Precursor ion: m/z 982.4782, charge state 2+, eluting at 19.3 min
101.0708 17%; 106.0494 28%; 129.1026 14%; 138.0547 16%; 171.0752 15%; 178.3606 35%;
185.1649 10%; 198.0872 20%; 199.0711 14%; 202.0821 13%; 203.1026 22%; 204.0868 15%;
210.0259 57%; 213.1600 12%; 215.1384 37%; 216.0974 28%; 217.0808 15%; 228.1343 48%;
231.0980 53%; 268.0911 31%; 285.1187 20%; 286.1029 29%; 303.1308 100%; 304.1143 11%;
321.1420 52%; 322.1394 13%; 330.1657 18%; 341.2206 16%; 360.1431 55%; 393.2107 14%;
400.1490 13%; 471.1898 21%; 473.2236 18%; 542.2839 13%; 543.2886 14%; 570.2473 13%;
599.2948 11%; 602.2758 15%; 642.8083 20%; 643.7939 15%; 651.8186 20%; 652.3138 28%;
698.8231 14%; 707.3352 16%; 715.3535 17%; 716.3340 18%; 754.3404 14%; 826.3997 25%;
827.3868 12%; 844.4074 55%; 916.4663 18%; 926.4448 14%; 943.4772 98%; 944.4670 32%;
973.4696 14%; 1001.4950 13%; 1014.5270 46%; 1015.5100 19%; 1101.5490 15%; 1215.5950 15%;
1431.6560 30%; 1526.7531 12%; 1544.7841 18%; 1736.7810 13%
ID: TEELNKEVASNSELVQSS
Assignment confidence: 0.98
Lower-ranked matches: none
Theoretical neutral mass: 1962.9382 Da
Explained intensity: 64%
Bonds covered: 13 of 17
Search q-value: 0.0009
Protein's organism: Homo sapiens
Measured neutral mass: 1962.942 Da
Stretches of unproven order: T1-E2, N5-K6, L14-V15, Q16-S17
Matched peaks:
101.0708	Q immonium
106.0494	y1
185.1649	int LV-CO
198.0872	int QS-H2O
199.0711	int SE-H2O
202.0821	int SN
203.1026	a2
213.1600	int LV
216.0974	int QS
217.0808	int SE
228.1343	int LN
231.0980	b2
303.1308	y3-H2O
304.1143	y3-NH3
321.1420	y3
330.1657	int SEL
341.2206	int LVQ
360.1431	b3
473.2236	b4
570.2473	b5-NH3
599.2948	b11-H2O^2
642.8083	b12-H2O^2
651.8186	b12^2
707.3352	b13-H2O^2
715.3535	b6
716.3340	b13^2
826.3997	b7-H2O
827.3868	b7-NH3
844.4074	b7
926.4448	b8-NH3
943.4772	b8
973.4696	prec-H2O^2
1014.5270	b9
1101.5490	b10
1215.5950	b11
1431.6560	b13
1526.7531	b14-H2O

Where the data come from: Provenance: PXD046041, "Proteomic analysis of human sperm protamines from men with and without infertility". The sample analysed here came from Homo sapiens. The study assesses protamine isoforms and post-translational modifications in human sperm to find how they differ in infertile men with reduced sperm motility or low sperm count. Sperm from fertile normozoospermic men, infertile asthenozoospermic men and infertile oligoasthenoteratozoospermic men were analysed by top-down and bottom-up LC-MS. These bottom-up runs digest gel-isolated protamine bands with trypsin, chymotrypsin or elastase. Sample conditions: material: sperm; extract: acid-extracted protamines, gel bands of protamine 1 and 2. Digested with trypsin. Recorded on Orbitrap Fusion Lumos.